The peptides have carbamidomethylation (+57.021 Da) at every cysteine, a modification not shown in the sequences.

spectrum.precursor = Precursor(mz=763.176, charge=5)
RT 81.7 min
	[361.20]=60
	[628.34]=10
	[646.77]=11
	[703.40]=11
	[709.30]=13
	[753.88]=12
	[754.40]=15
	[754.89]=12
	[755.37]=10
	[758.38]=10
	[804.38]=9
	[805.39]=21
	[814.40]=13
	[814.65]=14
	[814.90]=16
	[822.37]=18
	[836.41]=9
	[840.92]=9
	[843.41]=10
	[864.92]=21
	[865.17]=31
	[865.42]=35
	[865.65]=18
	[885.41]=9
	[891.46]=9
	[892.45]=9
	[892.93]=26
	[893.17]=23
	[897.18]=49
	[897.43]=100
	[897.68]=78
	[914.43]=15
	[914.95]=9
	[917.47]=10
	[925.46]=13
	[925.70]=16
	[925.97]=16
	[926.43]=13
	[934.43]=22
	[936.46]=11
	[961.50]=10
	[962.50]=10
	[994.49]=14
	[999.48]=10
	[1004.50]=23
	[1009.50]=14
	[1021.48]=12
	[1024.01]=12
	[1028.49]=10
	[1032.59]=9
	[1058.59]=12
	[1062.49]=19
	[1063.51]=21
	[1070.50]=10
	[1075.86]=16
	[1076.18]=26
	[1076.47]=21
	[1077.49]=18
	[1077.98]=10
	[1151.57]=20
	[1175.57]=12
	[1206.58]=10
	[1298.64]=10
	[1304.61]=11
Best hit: LLESDSRPQNLFSAEHGQEQLKELQETLDDWR (probable)
Mods: none; Chemical formula: C164H255N47O58; Monoisotopic mass: 3810.8449 Da; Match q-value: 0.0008; Residues whose order the peaks leave open: L1-F12, S13-H16, G17-K22, T27-D30, W31-R32
Ion assignments:
361.20: y2
934.43: y7
805.39: y6
1062.49: y8
994.49: y16^2+
1009.50: b9-NH3
1175.57: y9
1304.61: y10
1206.58: y20^2+
917.47: b24^3+

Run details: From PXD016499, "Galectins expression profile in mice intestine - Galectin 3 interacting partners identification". Sample organism: Mus musculus. The sample: strain: C57BL/6; material: jejunum enterocytes. Proteins were cut into peptides with trypsin. Fragmentation = HCD.